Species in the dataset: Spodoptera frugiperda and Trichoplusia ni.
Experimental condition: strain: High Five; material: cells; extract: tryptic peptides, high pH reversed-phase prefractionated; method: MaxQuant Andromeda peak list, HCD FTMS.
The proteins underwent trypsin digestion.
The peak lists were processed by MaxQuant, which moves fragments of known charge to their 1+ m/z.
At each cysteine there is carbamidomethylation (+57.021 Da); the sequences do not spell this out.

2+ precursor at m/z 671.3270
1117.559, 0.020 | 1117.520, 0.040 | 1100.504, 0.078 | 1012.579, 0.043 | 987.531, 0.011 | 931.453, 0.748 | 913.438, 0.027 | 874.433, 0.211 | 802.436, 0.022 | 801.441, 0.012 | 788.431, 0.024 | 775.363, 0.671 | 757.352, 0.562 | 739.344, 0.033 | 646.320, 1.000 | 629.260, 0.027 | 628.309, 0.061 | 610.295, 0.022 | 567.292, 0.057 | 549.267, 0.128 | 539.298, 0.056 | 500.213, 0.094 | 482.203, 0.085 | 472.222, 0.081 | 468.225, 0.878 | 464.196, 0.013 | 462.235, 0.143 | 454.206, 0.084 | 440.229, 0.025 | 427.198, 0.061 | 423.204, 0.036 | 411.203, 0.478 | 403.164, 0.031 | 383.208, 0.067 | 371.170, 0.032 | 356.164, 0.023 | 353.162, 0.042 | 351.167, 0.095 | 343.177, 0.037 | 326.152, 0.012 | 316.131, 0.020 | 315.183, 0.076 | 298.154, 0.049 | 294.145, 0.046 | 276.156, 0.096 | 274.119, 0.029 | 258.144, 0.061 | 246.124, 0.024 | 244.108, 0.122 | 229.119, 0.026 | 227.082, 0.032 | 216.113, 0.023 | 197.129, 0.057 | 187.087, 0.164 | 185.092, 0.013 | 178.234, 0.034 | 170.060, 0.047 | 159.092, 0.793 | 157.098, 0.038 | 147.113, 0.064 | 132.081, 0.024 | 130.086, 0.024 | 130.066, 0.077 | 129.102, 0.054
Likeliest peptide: [Gln->pyro-Glu]-QIWGVEPSWEK - 99%
Calculated monoisotopic mass: 1340.6401 Da | Precursor mass error: -0.5 ppm | Share of listed intensity explained: 85% | Bonds covered: 8 of 10 | Neutral mass: 1340.639 Da | Order not fixed by the main ion series: Q1-W3
Annotation:
* 129.10 = y1-H2O
* 130.09 = y1-NH3
* 147.11 = y1
* 157.10 = int(GV)
* 159.09 = immonium W
* 185.09 = int(PS)
* 197.13 = a2
* 216.11 = int(WG-CO)
* 229.12 = int(VE)
* 244.11 = int(WG)
* 246.12 = int(SW-CO)
* 258.14 = y2-H2O
* 274.12 = int(SW)
* 276.16 = y2
* 316.13 = int(WE)
* 343.18 = int(WGV)
* 353.16 = int(PSW-H2O)
* 371.17 = int(PSW)
* 383.21 = a3
* 403.16 = int(SWE)
* 411.20 = b3
* 440.23 = a4
* 462.24 = y3
* 468.23 = b4
* 472.22 = int(WGVE)
* 500.21 = int(EPSW)
* 539.30 = a5
* 549.27 = y4
* 567.29 = b5
* 628.31 = y5-H2O
* 646.32 = y5
* 757.35 = y6-H2O
* 775.36 = y6
* 874.43 = y7
* 913.44 = y8-H2O
* 931.45 = y8
* 1100.50 = y9-NH3